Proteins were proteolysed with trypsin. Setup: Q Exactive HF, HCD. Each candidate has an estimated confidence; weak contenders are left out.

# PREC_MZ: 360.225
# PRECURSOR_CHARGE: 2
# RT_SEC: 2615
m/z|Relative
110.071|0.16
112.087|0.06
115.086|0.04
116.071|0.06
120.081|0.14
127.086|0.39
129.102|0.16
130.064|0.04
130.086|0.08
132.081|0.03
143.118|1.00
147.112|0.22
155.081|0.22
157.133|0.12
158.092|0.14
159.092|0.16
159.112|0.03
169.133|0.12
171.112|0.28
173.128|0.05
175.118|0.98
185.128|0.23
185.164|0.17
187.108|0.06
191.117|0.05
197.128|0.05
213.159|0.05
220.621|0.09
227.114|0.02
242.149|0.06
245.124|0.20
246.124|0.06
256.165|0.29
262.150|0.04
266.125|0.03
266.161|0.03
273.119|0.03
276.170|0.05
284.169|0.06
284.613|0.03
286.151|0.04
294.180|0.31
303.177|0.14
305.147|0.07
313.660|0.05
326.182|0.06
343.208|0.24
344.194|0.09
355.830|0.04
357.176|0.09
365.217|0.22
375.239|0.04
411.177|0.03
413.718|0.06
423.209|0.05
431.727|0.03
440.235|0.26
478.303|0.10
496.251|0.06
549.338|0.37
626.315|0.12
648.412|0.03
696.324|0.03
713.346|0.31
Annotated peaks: imm. F 120.081; y1-H2O 129.102; y1-NH3 130.086; a2 143.118; y1 147.112; b2 171.112; b3 242.149; internal ALA 256.165; y2-H2O 276.170; y2 294.180; y3 365.217; y4 478.303; y5 549.338; y6 648.412
Hits:
1) AVALAFK, probability 99%
Mods: none
Chemical formula: C35H58N8O8
Monoisotopic mass: 718.4378 Da
Intensity explained: 37%
Cleavages seen: 6 of 6
Precursor neutral mass: 718.435 Da